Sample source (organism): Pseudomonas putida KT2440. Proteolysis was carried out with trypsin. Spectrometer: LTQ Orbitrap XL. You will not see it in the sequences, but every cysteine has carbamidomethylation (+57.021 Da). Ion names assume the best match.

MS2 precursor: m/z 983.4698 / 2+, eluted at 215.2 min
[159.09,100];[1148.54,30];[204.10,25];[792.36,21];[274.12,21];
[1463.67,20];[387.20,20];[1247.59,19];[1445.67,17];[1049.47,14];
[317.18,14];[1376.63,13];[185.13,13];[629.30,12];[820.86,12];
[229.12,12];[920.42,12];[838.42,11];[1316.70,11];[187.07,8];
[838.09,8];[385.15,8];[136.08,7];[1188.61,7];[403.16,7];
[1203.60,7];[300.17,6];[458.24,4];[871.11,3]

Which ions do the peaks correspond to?
y2	204.10
y3	317.18
b5	629.30
b6	792.36
b8	920.42
b9	1049.47
b10	1148.54
b11	1247.59
b12	1376.63
b13	1463.67
y2-17	187.07
b13-18	1445.67
int. LA	185.13
int. EV	229.12
int. SW	274.12
int. ESW-18	385.15
int. SWL	387.20
int. ESW	403.16
int. SWLA	458.24
Y immonium	136.08
W immonium	159.09

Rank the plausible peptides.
{"AWKNEYGAEVVESWLAN": "near certain"}

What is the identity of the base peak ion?
The peak at m/z 159.09 is the ion W immonium, which here means the immonium ion of tryptophan.

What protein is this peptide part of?
Transcriptional regulator (PP_0017, Q88RW2), residues 103 to 119.

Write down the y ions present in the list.
y2 and y3.